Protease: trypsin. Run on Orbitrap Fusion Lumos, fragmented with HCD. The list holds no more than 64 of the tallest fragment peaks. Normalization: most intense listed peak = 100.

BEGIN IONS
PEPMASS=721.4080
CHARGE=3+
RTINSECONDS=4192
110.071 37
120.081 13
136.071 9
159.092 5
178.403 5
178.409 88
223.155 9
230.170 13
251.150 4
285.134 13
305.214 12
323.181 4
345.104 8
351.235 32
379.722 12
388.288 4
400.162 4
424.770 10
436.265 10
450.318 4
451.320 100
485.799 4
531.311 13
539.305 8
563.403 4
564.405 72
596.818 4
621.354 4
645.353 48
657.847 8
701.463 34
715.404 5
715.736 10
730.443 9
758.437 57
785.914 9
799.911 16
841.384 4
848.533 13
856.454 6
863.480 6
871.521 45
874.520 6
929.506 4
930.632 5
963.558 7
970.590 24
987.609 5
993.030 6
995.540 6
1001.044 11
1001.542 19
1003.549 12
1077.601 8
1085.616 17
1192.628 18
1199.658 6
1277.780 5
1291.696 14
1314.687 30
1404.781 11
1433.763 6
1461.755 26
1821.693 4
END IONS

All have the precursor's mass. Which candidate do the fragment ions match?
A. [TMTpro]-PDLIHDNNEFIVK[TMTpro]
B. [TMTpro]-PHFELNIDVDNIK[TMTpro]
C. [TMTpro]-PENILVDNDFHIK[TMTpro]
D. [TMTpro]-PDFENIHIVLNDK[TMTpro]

Candidate C: [TMTpro]-PENILVDNDFHIK[TMTpro].

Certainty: high
Assigned peaks:
110.071  imm H
120.081  imm F
223.155  int. HI-CO
251.150  int. HI
285.134  int. FH
305.214  whole tag
345.104  int. DND
351.235  y_3++
400.162  int. DFH
424.770  y_4++
451.320  y_1
531.311  b_2
539.305  y_6++
564.405  y_2
596.818  y_7++
645.353  b_3
701.463  y_3
715.404  p-H2O+++
715.736  p-NH3+++
730.443  a_4
758.437  b_4
799.911  b_11++
848.533  y_4
856.454  b_12++
871.521  b_5
963.558  y_5
970.590  b_6
1077.601  y_6
1085.616  b_7
1192.628  y_7
1199.658  b_8
1291.696  y_8
1314.687  b_9
1404.781  y_9
1433.763  a_10
1461.755  b_10